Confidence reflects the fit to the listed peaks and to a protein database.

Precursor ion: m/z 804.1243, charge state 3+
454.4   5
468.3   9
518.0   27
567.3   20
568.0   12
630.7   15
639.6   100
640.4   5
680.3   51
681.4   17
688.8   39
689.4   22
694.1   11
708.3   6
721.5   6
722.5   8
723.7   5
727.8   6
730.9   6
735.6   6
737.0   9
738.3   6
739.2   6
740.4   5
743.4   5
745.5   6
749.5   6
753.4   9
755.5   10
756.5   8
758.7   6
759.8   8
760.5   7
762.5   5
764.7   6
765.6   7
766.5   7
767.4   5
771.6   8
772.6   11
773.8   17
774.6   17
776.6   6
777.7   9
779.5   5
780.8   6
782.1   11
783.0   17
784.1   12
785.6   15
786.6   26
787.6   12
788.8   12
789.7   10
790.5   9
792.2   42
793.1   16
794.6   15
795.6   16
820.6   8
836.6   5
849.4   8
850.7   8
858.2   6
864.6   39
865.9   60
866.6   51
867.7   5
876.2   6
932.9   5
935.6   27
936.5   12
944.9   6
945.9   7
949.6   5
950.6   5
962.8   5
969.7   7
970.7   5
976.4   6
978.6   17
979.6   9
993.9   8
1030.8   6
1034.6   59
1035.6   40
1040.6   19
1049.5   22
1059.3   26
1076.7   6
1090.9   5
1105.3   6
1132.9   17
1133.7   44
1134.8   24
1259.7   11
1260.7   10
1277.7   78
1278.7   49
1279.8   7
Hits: {"IAEPIGVIAAVVPTTNPTSTAIFK": "probable, 90%"}
Modified residues: none | Backbone bonds with an ion: 7 of 23 | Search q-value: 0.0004 | From protein: Aldehyde-alcohol dehydrogenase (adhE1, Q184F6) | Protein positions: 105-128 | Organism: Clostridioides difficile | Measured neutral mass: 2409.351 Da | Residues the ladder does not order: I1-V7, I8-A10, P13-T15, N16-I22
Peaks accounted for: {"b12++": 567.3, "y12++": 639.6, "b7": 680.3, "b7 isotope": 681.4, "y13++": 688.8, "y7-H2O": 749.5, "y8 or b9": 864.6, "y17++": 865.9, "b10": 935.6, "b10 isotope": 936.5, "y9": 978.6, "y9 isotope": 979.6, "b11": 1034.6, "b11 isotope": 1035.6, "b22++": 1059.3, "b23++": 1132.9, "b12": 1133.7, "b12 isotope": 1134.8, "y12-H2O": 1259.7, "y12-H2O isotope": 1260.7, "y12": 1277.7, "y12 isotope": 1278.7}

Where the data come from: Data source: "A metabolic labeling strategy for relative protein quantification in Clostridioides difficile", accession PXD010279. The sample was obtained from Clostridioides difficile 630. Recorded for this sample: strain: 630Δerm; material: cells; extract: cytosolic protein fraction; medium: brain heart infusion (BHI) complex medium; time: early stationary phase; internal standard: 15N-labelled cells grown on 15N-CDCM. The enzyme used for digestion was trypsin. The mass spectrometer used was LTQ Orbitrap Velos, with CID as the fragmentation method. The fragment scans are low resolution (about ±0.5 m/z).